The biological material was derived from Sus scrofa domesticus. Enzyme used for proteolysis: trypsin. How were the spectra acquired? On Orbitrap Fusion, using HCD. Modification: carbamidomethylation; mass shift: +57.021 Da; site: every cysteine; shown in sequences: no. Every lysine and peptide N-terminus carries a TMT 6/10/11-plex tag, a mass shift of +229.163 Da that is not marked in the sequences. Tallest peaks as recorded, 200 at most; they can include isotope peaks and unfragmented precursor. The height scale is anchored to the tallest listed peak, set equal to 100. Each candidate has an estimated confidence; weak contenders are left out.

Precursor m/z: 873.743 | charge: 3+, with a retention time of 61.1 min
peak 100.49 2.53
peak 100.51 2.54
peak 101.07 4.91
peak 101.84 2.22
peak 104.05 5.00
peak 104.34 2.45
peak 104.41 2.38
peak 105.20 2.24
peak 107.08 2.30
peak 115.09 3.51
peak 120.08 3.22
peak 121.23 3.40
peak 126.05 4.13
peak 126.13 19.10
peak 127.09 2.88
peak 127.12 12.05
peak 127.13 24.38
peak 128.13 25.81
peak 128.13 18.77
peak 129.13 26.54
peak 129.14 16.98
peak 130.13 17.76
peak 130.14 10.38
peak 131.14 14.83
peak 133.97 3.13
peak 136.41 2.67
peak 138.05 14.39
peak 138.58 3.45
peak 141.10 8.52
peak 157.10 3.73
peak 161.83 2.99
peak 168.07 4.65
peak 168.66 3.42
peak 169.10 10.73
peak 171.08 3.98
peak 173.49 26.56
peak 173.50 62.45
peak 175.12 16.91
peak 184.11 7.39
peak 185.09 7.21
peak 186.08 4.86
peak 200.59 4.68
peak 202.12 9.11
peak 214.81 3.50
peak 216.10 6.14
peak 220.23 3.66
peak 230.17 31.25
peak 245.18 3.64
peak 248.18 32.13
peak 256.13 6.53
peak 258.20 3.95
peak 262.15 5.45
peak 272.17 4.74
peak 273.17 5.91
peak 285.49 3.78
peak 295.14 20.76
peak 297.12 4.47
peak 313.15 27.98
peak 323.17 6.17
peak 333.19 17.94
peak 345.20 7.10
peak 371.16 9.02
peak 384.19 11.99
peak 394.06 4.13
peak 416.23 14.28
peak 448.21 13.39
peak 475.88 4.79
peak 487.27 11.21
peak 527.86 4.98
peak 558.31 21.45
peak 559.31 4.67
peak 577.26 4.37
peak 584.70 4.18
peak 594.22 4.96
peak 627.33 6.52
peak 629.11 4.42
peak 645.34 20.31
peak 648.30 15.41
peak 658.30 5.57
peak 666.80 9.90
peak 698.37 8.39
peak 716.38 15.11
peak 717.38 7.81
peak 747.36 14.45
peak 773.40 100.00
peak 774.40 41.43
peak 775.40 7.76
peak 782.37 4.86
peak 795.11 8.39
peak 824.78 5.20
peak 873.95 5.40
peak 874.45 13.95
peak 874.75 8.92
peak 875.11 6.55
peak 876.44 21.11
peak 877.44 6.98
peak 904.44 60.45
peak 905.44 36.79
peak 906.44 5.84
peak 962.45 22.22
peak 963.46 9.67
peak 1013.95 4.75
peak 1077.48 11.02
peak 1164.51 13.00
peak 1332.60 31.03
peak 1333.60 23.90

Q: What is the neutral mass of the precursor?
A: First m/z − 1.00728, then × 3: 2618.207 Da.

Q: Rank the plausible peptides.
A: {"DAAASAGMPSQAPASDSQVAEDASR": "99%"}

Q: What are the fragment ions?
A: {"101.07": "imm. Q", "104.05": "imm. M", "126.13": "reporter ion", "127.12": "reporter ion", "127.13": "reporter ion", "128.13": "reporter ion", "128.13": "reporter ion", "129.13": "reporter ion", "129.14": "reporter ion", "130.13": "reporter ion", "130.14": "reporter ion", "131.14": "reporter ion", "141.10": "int(AP-CO)", "157.10": "int(PS-CO)", "169.10": "int(AP)", "175.12": "y1", "185.09": "int(PS)", "216.10": "y4-NH3++", "230.17": "tag ion", "256.13": "int(PAS)", "262.15": "y2", "295.14": "int(PSQ-H2O)", "313.15": "int(PSQ)", "333.19": "y3", "345.20": "b1", "371.16": "int(PASD)", "384.19": "int(PSQA)", "416.23": "b2", "448.21": "y4", "487.27": "b3", "558.31": "b4", "559.31": "b4 isotope", "577.26": "y5", "627.33": "b5-H2O", "645.34": "b5", "648.30": "y6", "666.80": "y13++", "698.37": "b6-H2O", "716.38": "b6", "717.38": "b6 isotope", "747.36": "y7", "773.40": "b7", "774.40": "b7 isotope", "775.40": "b7 2nd isotope", "876.44": "a8", "877.44": "a8 isotope", "904.44": "b8", "905.44": "b8 isotope", "906.44": "b8 2nd isotope", "962.45": "y9", "963.46": "y9 isotope", "1077.48": "y10", "1164.51": "y11", "1332.60": "y13", "1333.60": "y13 isotope"}

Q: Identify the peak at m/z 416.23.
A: The ion at m/z 416.23 is b2, corresponding to the first 2 residues (DA), charge 1+.

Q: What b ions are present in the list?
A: b1, b2, b3, b4, b5, b6, b7 and b8.

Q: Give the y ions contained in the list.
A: y1, y2, y3, y4, y5, y6, y7, y9, y10, y11 and y13.

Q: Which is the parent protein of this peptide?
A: Sulfhydryl oxidase (A0A8D1X2N3), residues 203 to 227; it is shared, with other genes numbering 3.